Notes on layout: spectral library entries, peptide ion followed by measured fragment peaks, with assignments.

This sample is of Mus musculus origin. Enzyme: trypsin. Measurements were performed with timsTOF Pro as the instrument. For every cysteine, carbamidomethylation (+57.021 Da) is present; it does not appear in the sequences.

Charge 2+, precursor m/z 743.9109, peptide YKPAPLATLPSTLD
1488.866/9
1486.850/100
1469.817/6
1467.736/3
1450.798/3
1422.872/18
1342.636/1
1335.759/2 <b13-H2O>
1325.780/2
1319.752/2
1317.688/2
1240.697/8 <b12>
1224.681/1
1222.680/10 <b12-H2O>
1204.687/5
1195.653/4 <y12>
1193.786/2
1139.645/5 <b11>
1087.529/2
1065.531/1
1052.615/2 <b10>
1028.556/3
1023.611/2
1009.536/1
1003.563/4
955.562/20 <b9>
949.529/1
939.560/2
937.551/3 <b9-H2O>
931.526/1
927.564/2 <a9>
911.536/2
890.472/4
842.479/6 <b8>
841.430/1
820.482/2
792.499/1
746.386/4 <y7>
745.895/2
741.435/3 <b7>
677.891/2
670.392/1 <b6>
664.402/8
647.388/4
646.372/2
645.348/4 <y6>
612.336/2 <b12-NH3++>
598.388/2
551.319/3 <internal-PAPLAT>
534.294/2
532.261/15 <y5>
514.255/2 <y5-H2O>
496.313/2 <internal-PLATL>
484.312/2
478.294/1
456.317/1
450.272/1 <internal-PAPLA>
399.233/2
381.213/2
371.230/1
325.187/2
292.166/1 <b2>
268.130/2
247.131/1 <y2>
Confidence: 0.99

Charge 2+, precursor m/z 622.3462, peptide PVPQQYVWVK
1243.664/10
1227.610/3
1210.590/2
1146.635/7 <y9>
1131.555/1
1130.570/3
1047.563/100 <y8>
1033.542/1
1030.549/10 <y8-NH3>
1025.533/1
1016.525/1
998.503/1 <b8>
960.460/1
950.512/11 <y7>
933.487/4 <y7-NH3>
905.489/6
901.459/7
873.458/2
851.437/1
822.451/14 <y6>
812.420/3 <b7>
805.423/4 <y6-NH3>
804.419/1
802.388/13 <internal-PQQYVW>
790.387/1
785.364/3
774.392/3
758.417/5
734.354/1
715.371/2
713.357/1 <b6>
697.327/1
694.392/7 <y5>
687.330/1
676.342/2
673.337/1
659.351/4
616.308/14 <internal-PQQYV>
599.283/3
588.313/3
577.284/2
548.281/1
531.322/5 <y4>
519.252/1 <internal-QQYV>
517.240/9 <internal-PQQY>
509.269/2
502.236/1
500.219/1
489.246/2
466.753/2
432.260/6 <y3>
397.255/1
391.199/2 <internal-QYV>
354.178/5 <internal-PQQ>
323.135/1
284.169/1
Confidence: 0.99